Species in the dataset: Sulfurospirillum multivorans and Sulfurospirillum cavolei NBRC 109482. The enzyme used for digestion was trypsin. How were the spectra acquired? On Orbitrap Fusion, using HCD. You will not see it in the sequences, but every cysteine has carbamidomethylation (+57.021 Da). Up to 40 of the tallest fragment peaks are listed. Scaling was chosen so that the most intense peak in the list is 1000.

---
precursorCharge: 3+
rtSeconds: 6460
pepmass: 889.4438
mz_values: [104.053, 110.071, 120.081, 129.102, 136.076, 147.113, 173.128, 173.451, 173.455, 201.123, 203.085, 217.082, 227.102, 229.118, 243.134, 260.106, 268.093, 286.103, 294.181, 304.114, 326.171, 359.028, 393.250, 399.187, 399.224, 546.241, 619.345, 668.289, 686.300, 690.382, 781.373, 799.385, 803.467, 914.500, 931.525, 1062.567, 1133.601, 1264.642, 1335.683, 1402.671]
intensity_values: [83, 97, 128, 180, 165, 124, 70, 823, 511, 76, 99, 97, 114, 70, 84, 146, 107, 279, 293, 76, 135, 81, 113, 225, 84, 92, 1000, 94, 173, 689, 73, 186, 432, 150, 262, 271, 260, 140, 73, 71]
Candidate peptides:
1. DTSIEGTIGGGTLEAMAMQLAPEVFK (99%)
Modifications: none; Precursor error: +4.4 ppm; Matched intensity: 75%; Protein: Xanthine dehydrogenase accessory protein (SMUL_2094, A0AA86AMZ2); Residues: 43-68; Species: Sulfurospirillum multivorans; Observed mass: 2665.310 Da; Residues the ladder does not order: D1-T2, I4-E5, G6-E14, P22-E23
Annotated peaks:
mz,ion
104.053,imm(M)
120.081,imm(F)
129.102,y(1)-H2O
147.113,y(1)
173.128,internal SI-CO
201.123,internal SI
203.085,internal AM
217.082,b(2)
227.102,internal PE
229.118,internal EV
243.134,internal IE
260.106,internal MQ
286.103,b(3)-H2O
294.181,y(2)
304.114,b(3)
326.171,internal PEV
393.250,y(3)
399.187,b(4)-H2O
546.241,b(5)
619.345,y(5)
686.300,b(7)-H2O
690.382,y(6)
799.385,b(8)-H2O
803.467,y(7)
914.500,y(8)-NH3
931.525,y(8)
1062.567,y(9)
1133.601,y(10)
1264.642,y(11)
1335.683,y(12)
1402.671,b(15)